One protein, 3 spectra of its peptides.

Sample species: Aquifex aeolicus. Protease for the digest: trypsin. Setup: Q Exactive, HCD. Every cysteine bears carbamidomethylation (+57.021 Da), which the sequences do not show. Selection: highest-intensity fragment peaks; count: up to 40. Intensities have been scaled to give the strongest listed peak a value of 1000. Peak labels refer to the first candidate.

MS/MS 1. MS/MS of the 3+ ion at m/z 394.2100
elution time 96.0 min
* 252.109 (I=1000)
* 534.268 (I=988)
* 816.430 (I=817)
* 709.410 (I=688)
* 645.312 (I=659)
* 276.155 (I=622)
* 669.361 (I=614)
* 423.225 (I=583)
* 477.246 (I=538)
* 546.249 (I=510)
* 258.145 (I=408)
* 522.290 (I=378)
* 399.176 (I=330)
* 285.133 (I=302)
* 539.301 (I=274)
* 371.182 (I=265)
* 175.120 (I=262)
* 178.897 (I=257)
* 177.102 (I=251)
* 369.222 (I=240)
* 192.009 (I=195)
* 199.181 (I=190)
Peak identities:
- y2, 276.16
- y3, 423.23
- y4, 522.29
- y5, 669.36
- y6, 816.43
- y7++, 477.25
- y9++, 534.27
- y2-H2O, 258.15
- internal GGH, 252.11
- internal HF, 285.13
- internal GGHF, 399.18
First choice: IGGHFFVFEK (prob. 99%)

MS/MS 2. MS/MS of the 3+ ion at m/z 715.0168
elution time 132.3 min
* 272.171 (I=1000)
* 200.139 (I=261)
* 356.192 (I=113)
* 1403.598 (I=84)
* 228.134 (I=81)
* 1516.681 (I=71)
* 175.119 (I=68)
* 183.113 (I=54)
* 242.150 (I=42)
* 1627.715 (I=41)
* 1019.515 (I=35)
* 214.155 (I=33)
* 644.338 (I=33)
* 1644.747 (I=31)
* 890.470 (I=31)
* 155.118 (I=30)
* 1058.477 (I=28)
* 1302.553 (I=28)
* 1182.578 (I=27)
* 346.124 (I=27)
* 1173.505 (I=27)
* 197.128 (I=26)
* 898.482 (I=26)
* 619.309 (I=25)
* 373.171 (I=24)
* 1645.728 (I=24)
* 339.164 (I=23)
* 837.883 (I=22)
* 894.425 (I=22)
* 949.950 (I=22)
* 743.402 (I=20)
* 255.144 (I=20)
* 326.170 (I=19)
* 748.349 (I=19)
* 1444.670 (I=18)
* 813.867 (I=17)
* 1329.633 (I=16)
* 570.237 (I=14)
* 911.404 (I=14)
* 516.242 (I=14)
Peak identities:
- y1, 175.12
- y2, 272.17
- y4, 516.24
- y5, 644.34
- y6, 743.40
- y7, 890.47
- y8, 1019.52
- y9, 1182.58
- y10, 1329.63
- y11, 1444.67
- y13++, 837.88
- y14++, 894.43
- b2, 228.13
- b3, 356.19
- y2-NH3, 255.14
- y15-NH3++, 949.95
- b3-NH3, 339.16
- a2, 200.14
- internal LQ-CO, 214.16
- internal LQ, 242.15
- internal TED, 346.12
- internal KED, 373.17
First choice: NLQLTEDFYEFVKEDPR (prob. 99%)

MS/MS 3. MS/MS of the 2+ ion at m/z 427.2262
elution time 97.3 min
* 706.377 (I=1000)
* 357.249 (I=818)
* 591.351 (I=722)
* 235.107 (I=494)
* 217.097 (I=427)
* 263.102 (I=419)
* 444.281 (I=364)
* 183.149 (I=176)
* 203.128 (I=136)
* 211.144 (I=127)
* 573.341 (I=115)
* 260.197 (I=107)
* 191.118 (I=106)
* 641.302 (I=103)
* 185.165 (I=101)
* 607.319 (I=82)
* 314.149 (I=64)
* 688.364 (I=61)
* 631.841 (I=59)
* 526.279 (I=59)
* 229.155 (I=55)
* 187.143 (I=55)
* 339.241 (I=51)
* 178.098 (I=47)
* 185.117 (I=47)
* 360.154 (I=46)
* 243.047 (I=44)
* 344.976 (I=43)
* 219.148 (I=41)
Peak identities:
- y2, 260.20
- y3, 357.25
- y4, 444.28
- y5, 591.35
- y6, 706.38
- b2, 263.10
- y3-H2O, 339.24
- y5-H2O, 573.34
- y6-H2O, 688.36
- a2, 235.11
- internal PL-CO, 183.15
- internal PL, 211.14
First choice: FDFSPLK (prob. 99%)

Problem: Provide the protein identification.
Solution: CC-adding tRNA nucleotidyltransferase (aq_2158, O67911).

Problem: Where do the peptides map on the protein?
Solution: IGGHFFVFEK (78-87), FDFSPLK (111-117), NLQLTEDFYEFVKEDPR (197-213).

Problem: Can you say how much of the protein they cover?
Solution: Covered: 34 of 512 residues = 7%.